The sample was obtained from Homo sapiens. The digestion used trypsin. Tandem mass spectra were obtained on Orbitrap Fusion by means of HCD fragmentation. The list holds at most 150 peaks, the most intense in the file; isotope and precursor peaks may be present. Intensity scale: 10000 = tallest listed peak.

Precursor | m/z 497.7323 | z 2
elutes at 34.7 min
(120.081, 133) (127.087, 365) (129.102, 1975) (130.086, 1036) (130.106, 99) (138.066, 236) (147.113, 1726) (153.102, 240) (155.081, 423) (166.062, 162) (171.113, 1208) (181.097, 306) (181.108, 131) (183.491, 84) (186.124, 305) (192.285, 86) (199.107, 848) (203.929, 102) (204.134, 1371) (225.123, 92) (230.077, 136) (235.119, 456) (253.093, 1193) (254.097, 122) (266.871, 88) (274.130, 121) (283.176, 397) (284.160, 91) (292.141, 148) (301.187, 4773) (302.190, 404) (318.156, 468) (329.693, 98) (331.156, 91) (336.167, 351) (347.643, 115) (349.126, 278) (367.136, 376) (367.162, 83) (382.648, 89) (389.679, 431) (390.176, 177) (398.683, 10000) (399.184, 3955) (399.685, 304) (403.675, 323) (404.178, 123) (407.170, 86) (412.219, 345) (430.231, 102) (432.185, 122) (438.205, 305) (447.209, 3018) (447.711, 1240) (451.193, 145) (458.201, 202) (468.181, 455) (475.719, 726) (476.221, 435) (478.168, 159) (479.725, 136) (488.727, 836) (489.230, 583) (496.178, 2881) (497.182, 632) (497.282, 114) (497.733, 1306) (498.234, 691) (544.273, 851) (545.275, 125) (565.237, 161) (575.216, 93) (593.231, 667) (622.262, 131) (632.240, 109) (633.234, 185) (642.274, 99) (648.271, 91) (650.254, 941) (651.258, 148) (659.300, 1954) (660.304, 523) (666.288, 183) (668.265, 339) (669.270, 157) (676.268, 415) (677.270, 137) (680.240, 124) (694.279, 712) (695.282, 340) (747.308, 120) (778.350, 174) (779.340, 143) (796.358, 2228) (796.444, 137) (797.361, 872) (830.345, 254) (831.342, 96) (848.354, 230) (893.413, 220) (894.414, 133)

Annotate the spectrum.
| m/z | ion |
|---|---|
| 147.11 | y(1) +K |
| 204.13 | y(2) +G |
| 301.19 | y(3) +P |
| 430.23 | y(4) +E |
| 544.27 | y(5) +N |
| 659.30 | y(6) +D |
| 796.36 | y(7) +H |
| 398.68 | y(7)²⁺ |
| 893.41 | y(8) +P |
| 447.21 | y(8)²⁺ |
| 199.11 | b(2) +TP |
| 336.17 | b(3) +H |
| 451.19 | b(4) +D |
| 565.24 | b(5) +N |
| 694.28 | b(6) +E |
| 347.64 | b(6)²⁺ |
| 848.35 | b(8) +PG |
| 129.10 | y(1)-H2O |
| 130.09 | y(1)-NH3 |
| 186.12 | y(2)-H2O |
| 283.18 | y(3)-H2O |
| 284.16 | y(3)-NH3 |
| 412.22 | y(4)-H2O |
| 642.27 | y(6)-NH3 |
| 778.35 | y(7)-H2O |
| 779.34 | y(7)-NH3 |
| 389.68 | y(7)-H2O²⁺ |
| 438.21 | y(8)-H2O²⁺ |
| 181.10 | b(2)-H2O |
| 318.16 | b(3)-H2O |
| 676.27 | b(6)-H2O |
| 830.35 | b(8)-H2O |
| 171.11 | a(2) |
| 666.29 | a(6) |
| 488.73 | prec-H2O²⁺ |
| 497.73 | prec²⁺ |
| 127.09 | internal PG-CO |
| 155.08 | internal PG |
| 230.08 | internal DN |
| 235.12 | internal PH |
| 253.09 | internal HD |
| 367.14 | internal HDN |
| 496.18 | internal HDNE |
| 593.23 | internal PHDNE |
| 130.11 | y(1)-H2O 13C |
| 254.10 | internal HD 13C |
| 302.19 | y(3) 13C |
| 390.18 | y(7)-H2O²⁺ 13C |
| 399.18 | y(7)²⁺ 13C |
| 399.69 | y(7)²⁺ 13C2 |
| 447.71 | y(8)²⁺ 13C |
| 489.23 | prec-H2O²⁺ 13C |
| 497.18 | internal HDNE 13C |
| 498.23 | prec²⁺ 13C |
| 545.28 | y(5) 13C |
| 660.30 | y(6) 13C |
| 677.27 | b(6)-H2O 13C |
| 695.28 | b(6) 13C |
| 797.36 | y(7) 13C |
| 831.34 | b(8)-H2O 13C |
| 894.41 | y(8) 13C |

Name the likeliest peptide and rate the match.
TPHDNEPGK
ID confidence: almost certain, 99%
Could also be: nothing close

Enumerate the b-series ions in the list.
b2, b3, b4, b5, b6 and b8.

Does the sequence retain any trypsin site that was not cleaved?
None present.

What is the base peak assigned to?
That peak, m/z 398.683, is y(7)²⁺: the last 7 residues (HDNEPGK), charge 2+.

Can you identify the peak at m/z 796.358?
That's y(7) at m/z 796.358, in other words the last 7 residues (HDNEPGK), charge 1+.